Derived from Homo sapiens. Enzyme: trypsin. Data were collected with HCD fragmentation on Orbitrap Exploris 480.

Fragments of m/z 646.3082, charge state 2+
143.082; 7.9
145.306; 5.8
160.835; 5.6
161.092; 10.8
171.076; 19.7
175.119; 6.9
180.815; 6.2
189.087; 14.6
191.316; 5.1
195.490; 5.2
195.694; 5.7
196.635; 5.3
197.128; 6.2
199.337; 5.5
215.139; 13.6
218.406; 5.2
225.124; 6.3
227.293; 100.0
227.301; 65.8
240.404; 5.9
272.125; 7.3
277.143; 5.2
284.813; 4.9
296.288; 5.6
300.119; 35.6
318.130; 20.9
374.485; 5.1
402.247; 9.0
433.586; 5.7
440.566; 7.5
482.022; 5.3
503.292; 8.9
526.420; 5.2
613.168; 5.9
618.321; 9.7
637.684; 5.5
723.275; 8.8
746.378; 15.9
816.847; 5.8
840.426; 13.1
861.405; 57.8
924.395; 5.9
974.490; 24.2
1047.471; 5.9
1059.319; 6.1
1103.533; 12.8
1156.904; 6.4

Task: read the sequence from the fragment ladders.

The neutral mass calculated from the precursor m/z 646.3082 and charge 2+ is 1290.602 Da.

y-ion series, C-terminus onward, starting at 19.018 (water plus a proton):
y1 175.119: +156.101 = R
y3 402.247: +227.128 = perhaps A + R, or L/I + N, or Q + V (order unknown)
y4 503.292: +101.045 = T
y5 618.321: +115.029 = D
y6 746.378: +128.057 = Q
y7 861.405: +115.027 = D
y8 974.490: +113.085 = L/I
y9 1103.533: +129.043 = E
Delta (MH+ - last y): 188.08 = perhaps G + M, or S + T (order unknown)

The b ions, taken from the N-terminus, build up from a proton (1.007):
b2 189.087: +188.080 = perhaps G + M, or S + T (order unknown)
b3 318.130: +129.043 = E

These steps get as far as (188.080 Da)ELDQDT(227.128 Da)R, leaving the gaps open. Any L could be I.

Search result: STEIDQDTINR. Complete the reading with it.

ST accounts for the 188.080 gap (calc. 188.080).
IN accounts for the 227.128 gap (calc. 227.127).
Peptide mass: 1290.605 Da (calculated).

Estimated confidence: very strong
Interpreted peaks:
175.119	y(1)
402.247	y(3)
503.292	y(4)
618.321	y(5)
746.378	y(6)
861.405	y(7)
974.490	y(8)
1103.533	y(9)
189.087	b(2)
318.130	b(3)
171.076	b(2)-H2O
300.119	b(3)-H2O
161.092	a(2)